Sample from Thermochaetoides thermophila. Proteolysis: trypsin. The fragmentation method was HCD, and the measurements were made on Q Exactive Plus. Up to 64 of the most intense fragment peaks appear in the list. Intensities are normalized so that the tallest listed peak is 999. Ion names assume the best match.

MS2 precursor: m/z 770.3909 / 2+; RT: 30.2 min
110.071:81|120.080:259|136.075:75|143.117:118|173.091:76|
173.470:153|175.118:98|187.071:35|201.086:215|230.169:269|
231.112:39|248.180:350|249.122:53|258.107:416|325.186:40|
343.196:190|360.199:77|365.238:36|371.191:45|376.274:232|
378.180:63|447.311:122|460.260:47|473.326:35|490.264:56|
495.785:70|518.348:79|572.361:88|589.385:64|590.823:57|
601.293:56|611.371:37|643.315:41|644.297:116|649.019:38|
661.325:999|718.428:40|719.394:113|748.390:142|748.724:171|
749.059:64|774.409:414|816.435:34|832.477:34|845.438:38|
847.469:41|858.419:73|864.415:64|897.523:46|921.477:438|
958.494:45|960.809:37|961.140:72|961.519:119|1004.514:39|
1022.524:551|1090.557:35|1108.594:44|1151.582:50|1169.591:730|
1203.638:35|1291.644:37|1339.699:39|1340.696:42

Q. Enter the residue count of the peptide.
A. The peptide is 14 residues long.

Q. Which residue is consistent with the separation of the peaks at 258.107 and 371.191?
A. Difference 113.084, in line with leucine or isoleucine (L/I) (residue mass 113.084).

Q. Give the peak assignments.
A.
y1: 175.118
y6: 661.325
y7: 774.409
y8: 921.477
y9: 1022.524
y10: 1169.591
y12: 1339.699
b2: 201.086
b3: 258.107
b4: 371.191
y6-H2O: 643.315
y6-NH3: 644.297
y9-H2O: 1004.514
y10-H2O: 1151.582
b6-H2O: 601.293
b9-H2O: 958.494
a2: 173.091
a4: 343.196
internal-EG: 187.071
internal-FT-H2O: 231.112
internal-FT: 249.122
imm. F: 120.080
y12 isotope: 1340.696

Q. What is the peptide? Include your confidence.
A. AEGIFTFLPSSQSR (confident, 99%)

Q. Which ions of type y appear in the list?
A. y1, y6, y7, y8, y9, y10 and y12.

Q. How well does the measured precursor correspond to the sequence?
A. With a calculated m/z of 770.3937, the error comes to -3.7 ppm.

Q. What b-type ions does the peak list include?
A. b2, b3 and b4.